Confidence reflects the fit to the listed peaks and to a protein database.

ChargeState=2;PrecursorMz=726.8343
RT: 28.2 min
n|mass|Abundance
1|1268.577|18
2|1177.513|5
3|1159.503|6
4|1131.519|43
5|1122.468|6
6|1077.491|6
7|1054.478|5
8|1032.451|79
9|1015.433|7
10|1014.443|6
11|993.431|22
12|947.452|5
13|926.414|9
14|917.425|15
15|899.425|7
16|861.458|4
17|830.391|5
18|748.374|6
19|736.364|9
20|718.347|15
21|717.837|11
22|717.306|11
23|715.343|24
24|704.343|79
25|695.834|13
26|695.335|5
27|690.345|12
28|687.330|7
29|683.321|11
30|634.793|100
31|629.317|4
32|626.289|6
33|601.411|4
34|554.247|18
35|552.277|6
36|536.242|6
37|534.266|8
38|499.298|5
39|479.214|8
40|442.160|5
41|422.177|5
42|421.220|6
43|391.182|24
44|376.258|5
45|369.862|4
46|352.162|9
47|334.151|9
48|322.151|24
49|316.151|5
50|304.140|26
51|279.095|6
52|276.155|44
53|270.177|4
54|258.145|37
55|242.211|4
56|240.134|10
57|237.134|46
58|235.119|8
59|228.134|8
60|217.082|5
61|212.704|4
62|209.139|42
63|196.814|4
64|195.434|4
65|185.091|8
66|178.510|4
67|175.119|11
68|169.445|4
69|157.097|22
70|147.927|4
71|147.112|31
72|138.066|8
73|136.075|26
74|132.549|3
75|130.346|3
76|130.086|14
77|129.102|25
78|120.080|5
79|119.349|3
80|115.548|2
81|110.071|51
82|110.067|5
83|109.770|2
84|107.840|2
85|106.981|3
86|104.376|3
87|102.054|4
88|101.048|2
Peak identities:
| m/z | ion |
|---|---|
| 147.11 | y1+ |
| 276.16 | y2+ |
| 391.18 | y3+ |
| 554.25 | y4+ |
| 717.31 | y5+ |
| 830.39 | y6+ |
| 917.43 | y7+ |
| 1032.45 | y8+ |
| 1131.52 | y9+ |
| 1268.58 | y10+ |
| 634.79 | y10++ |
| 683.32 | y11++ |
| 185.09 | b2+ |
| 322.15 | b3+ |
| 421.22 | b4+ |
| 536.24 | b5+ |
| 736.36 | b7+ |
| 899.43 | b8+ |
| 1177.51 | b10+ |
| 129.10 | y1-H2O+ |
| 130.09 | y1-NH3+ |
| 258.15 | y2-H2O+ |
| 1014.44 | y8-H2O+ |
| 1015.43 | y8-NH3+ |
| 304.14 | b3-H2O+ |
| 718.35 | b7-H2O+ |
| 1159.50 | b10-H2O+ |
| 157.10 | a2+ |
| 209.14 | int(HV-CO) |
| 235.12 | int(PH) |
| 237.13 | int(HV) |
| 279.10 | int(YD) |
| 316.15 | int(DSL) |
| 352.16 | int(HVD) |
| 442.16 | int(YYD) |
| 479.21 | int(DSLY) |
| 102.05 | imm E |
| 110.07 | imm H |
| 136.08 | imm Y |
Best candidate: SPHVDSLYYDEK 99%
Modified residues: none
Elemental formula: C65H93N15O23
Error: -1.9 ppm
Bond coverage: 11 of 11
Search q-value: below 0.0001
Neutral mass: 1451.654 Da
Residues the ladder does not order: none

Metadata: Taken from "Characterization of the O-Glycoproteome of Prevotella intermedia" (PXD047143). Derived from Prevotella intermedia ATCC 25611 = DSM 20706. Recorded for this sample: strain: ATCC 25611. Digestion protease: trypsin. Acquisition instrument: Orbitrap Fusion Lumos.